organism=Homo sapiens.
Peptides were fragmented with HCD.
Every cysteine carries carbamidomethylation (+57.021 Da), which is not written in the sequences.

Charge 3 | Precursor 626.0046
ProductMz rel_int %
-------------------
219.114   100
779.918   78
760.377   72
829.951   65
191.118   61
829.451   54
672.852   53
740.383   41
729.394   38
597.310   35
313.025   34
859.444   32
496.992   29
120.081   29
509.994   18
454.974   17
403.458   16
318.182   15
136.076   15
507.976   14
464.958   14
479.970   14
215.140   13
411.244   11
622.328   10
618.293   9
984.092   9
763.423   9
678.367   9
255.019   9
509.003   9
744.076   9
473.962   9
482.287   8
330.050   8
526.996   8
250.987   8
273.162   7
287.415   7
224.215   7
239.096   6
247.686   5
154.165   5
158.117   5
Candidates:
1. AFVTLTGLDVVYN(+0.98)AVHR | confident
PTMs: deamidation on N13; Precursor mass error: +1.6 ppm; Intensity explained: 67%; Bonds covered: 10 of 16; Taxon: Homo sapiens; Precursor neutral mass: 1874.992 Da; Order taken from the database: A1-F2, G7-V10, V15-R17
Fragment assignments: 219.11 (b2+), 779.92 (y14++), 760.38 (y6+), 829.95 (y15++ 13C), 191.12 (a2+), 829.45 (y15++), 672.85 (y12++), 729.39 (y13++), 597.31 (y5+), 859.44 (y7+), 120.08 (Imm-F), 318.18 (b3+), 136.08 (Imm-Y), 215.14 (internal TL), 411.24 (y3+), 622.33 (y11++), 482.29 (y4+)